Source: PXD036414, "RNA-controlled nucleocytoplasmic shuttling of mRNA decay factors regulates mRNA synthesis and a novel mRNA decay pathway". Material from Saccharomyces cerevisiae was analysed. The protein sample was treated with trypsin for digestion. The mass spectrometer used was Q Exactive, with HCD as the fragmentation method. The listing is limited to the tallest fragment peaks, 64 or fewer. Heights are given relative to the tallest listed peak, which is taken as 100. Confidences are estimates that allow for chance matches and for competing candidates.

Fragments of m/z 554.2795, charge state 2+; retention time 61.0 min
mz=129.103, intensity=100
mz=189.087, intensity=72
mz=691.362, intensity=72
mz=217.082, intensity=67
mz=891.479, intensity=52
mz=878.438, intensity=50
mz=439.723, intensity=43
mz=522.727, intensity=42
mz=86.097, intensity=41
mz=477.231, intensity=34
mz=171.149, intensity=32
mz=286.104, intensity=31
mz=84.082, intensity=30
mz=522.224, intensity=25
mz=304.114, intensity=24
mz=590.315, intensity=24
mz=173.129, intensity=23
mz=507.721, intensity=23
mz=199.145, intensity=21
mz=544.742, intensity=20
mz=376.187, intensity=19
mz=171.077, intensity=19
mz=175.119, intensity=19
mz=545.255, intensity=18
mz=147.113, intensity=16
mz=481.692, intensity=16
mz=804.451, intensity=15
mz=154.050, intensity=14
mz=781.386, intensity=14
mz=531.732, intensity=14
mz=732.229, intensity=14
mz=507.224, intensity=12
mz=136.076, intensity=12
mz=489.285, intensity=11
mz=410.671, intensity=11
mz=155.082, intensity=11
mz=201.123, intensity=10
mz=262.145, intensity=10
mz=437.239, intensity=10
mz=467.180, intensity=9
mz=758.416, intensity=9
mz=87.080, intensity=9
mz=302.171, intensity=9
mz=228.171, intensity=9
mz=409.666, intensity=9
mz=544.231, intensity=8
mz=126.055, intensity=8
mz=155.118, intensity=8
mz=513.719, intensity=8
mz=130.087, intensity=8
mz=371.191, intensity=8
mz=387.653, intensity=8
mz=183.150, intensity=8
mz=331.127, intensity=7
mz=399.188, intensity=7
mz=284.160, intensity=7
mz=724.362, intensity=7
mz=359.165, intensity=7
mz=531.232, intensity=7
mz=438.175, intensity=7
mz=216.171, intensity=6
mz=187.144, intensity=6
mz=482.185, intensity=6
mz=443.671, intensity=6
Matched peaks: {"147.113": "y1 +K", "376.187": "y3 +ND", "477.231": "y4 +T", "590.315": "y5 +I", "691.362": "y6 +T", "804.451": "y7 +I", "891.479": "y8 +S", "217.082": "b2 +SE", "304.114": "b3 +S", "129.103": "y1-H2O", "130.087": "y1-NH3", "437.239": "y8-H2O++", "286.104": "b3-H2O", "399.188": "b4-H2O", "189.087": "a2", "284.160": "int. SIT-H2O", "302.171": "int. SIT", "331.127": "int. TND", "84.082": "imm K-NH3", "86.097": "imm L/I"}
Best hit: SESITITNDK
Estimated confidence: 0.99
Calculated mass: 1106.5455 Da
Precursor mass error: -1.0 ppm
Intensity explained: 50%
Bonds covered: 7 of 9
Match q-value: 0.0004
From protein: Endoplasmic reticulum chaperone BiP (KAR2, P16474)
Protein positions: 541-550
Species: Saccharomyces cerevisiae
Precursor neutral mass: 1106.544 Da
Order taken from the database: S1-E2, N8-D9